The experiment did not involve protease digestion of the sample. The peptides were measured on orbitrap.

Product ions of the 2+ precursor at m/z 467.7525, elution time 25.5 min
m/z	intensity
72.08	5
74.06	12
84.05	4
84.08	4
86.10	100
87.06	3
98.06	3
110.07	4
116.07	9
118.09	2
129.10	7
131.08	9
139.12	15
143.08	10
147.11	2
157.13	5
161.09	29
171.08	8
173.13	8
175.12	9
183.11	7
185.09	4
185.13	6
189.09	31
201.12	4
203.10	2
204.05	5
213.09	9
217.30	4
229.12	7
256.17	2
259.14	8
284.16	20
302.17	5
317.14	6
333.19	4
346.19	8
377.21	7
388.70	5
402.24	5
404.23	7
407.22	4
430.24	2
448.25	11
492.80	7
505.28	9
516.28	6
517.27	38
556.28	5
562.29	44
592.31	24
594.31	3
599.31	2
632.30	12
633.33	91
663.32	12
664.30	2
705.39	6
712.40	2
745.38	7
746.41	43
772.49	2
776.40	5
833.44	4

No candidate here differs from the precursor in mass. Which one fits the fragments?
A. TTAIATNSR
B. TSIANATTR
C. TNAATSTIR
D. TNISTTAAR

Answer B: TSIANATTR.

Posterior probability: 99%
Ions assigned:
- a1, 74.06
- immonium L/I, 86.10
- immonium N, 87.06
- int IA-CO, 157.13
- a2, 161.09
- b2-H2O, 171.08
- int SI-CO, 173.13
- y1, 175.12
- int SI-H2O, 183.11
- int TT-H2O, 185.09
- int IA, 185.13
- b2, 189.09
- int SI, 201.12
- int TT, 203.10
- y2-NH3, 259.14
- b3-H2O, 284.16
- b3, 302.17
- y3, 377.21
- y4-H2O, 430.24
- y4, 448.25
- y5, 562.29
- y6, 633.33
- y7, 746.41
- y8, 833.44
Likely co-fragmented peptide: STIDPSGTR, 2+, precursor 467.24. Ions: y3 333.19, y5 517.27, y6 632.30, y7 745.38